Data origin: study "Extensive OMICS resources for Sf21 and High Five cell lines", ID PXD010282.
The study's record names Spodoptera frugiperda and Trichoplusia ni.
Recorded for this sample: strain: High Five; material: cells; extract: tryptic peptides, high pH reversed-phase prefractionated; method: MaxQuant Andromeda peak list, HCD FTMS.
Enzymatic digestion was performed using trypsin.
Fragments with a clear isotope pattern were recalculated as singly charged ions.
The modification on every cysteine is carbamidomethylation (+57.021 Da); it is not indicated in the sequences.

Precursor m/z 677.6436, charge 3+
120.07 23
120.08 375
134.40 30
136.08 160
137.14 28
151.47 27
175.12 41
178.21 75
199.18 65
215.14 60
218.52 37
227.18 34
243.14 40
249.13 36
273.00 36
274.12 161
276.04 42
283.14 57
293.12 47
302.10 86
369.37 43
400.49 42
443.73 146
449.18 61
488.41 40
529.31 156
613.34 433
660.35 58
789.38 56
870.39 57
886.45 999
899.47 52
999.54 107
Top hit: GSFYEFGEDIPEMPERK [0.90]
Formula: C91H131N21O30S; Calculated monoisotopic mass: 2029.9091 Da; Precursor mass error: -0.1 ppm; Explained intensity: 64%; Precursor neutral mass: 2029.909 Da
What each peak is: y4 (529.31), y5 (660.35), y6 (789.38), y7 (886.45), y7++ (443.73), y8 (999.54), y14++ (870.39), b3-H2O (274.12), GED internal (302.10), F immonium (120.08), Y immonium (136.08)